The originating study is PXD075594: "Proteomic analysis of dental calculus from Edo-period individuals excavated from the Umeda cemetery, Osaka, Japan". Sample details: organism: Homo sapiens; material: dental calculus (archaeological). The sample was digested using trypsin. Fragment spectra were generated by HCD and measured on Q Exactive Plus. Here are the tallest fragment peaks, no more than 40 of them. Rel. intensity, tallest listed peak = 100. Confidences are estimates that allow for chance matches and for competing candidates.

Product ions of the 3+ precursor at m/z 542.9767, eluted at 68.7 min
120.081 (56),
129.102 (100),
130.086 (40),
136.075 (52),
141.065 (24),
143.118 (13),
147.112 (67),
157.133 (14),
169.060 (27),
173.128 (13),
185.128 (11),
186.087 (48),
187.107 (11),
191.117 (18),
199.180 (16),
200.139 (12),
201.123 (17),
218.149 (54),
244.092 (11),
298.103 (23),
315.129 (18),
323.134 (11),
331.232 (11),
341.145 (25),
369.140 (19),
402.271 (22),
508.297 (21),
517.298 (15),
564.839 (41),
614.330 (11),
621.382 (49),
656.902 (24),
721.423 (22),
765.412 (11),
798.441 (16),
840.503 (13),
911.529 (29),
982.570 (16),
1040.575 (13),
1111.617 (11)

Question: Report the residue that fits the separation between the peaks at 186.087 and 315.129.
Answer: Subtraction gives 129.042, which matches the residue mass of glutamate (E) (129.043).

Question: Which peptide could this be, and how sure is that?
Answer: ANEALLTRQLDAIAK
Match confidence: 99%

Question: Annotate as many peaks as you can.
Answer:
| m/z | ion |
|---|---|
| 129.10 | y1-18 |
| 130.09 | y1-17 |
| 147.11 | y1 |
| 157.13 | int(AL-28) |
| 169.06 | b2-17 |
| 185.13 | int(AL) |
| 186.09 | b2 |
| 200.14 | y2-18 |
| 201.12 | y2-17 |
| 218.15 | y2 |
| 244.09 | int(NE) |
| 298.10 | b3-17 |
| 315.13 | b3 |
| 331.23 | y3 |
| 369.14 | b4-17 |
| 402.27 | y4 |
| 508.30 | y9^2 |
| 517.30 | y5 |
| 564.84 | y10^2 |
| 621.38 | y11^2 |
| 656.90 | y12^2 |
| 721.42 | y13^2 |

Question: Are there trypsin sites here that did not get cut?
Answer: missed=1; after R8.

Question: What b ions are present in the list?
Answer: b2 and b3.